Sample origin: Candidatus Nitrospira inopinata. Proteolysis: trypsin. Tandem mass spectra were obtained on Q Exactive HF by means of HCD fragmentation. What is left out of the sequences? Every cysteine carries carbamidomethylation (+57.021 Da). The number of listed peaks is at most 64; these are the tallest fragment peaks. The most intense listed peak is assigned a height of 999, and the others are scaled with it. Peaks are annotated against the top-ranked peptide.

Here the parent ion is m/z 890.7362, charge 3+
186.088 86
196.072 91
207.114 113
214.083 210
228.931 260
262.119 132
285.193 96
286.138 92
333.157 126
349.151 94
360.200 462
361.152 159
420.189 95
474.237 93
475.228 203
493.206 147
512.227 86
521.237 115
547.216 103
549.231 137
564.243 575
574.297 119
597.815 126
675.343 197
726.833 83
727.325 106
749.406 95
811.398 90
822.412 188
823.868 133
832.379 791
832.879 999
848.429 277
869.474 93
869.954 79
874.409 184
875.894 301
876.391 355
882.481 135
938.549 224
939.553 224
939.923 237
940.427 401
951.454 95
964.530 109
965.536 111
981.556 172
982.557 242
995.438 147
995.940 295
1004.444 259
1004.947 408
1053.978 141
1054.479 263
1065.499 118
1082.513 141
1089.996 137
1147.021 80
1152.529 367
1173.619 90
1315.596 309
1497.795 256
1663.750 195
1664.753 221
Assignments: 186.088 -> NA internal | 214.083 -> b2-H2O | 262.119 -> FN internal | 286.138 -> VEG internal | 333.157 -> FNA internal | 349.151 -> SFN internal | 360.200 -> y3 | 361.152 -> b3-H2O | 420.189 -> SFNA internal | 475.228 -> y4 | 493.206 -> b4 | 512.227 -> PGGHY internal | 547.216 -> b5-NH3 | 564.243 -> b5 | 574.297 -> y5 | 675.343 -> y6 | 726.833 -> y12²⁺ | 822.412 -> y7 | 823.868 -> y15-NH3²⁺ | 832.379 -> y15²⁺ | 832.879 -> y15²⁺ isotope | 875.894 -> y16²⁺ | 876.391 -> y16²⁺ isotope | 939.923 -> y18²⁺ | 940.427 -> y18²⁺ isotope | 951.454 -> y8 | 995.438 -> y19-H2O²⁺ | 995.940 -> y19-NH3²⁺ | 1004.444 -> y19²⁺ | 1004.947 -> y19²⁺ isotope | 1053.978 -> y20²⁺ | 1054.479 -> y20²⁺ isotope | 1065.499 -> y9 | 1152.529 -> y10 | 1315.596 -> y11 | 1663.750 -> y15 | 1664.753 -> y15 isotope
Interpretation: [Carbamyl]-TSFNAVEGASPGGHYSNEFTVDNAR [highly likely, 85%]
Modified residues: carbamylation on the N-terminus
Calculated mass: 2669.1742 Da
Precursor error: +4.7 ppm
Cleavages seen: 16 of 24
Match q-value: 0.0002
Source protein: Short chain amide porin (NITINOP_2921, A0A0S4KUZ2)
Protein positions: 54-78
Taxon: Candidatus Nitrospira
Observed mass: 2669.187 Da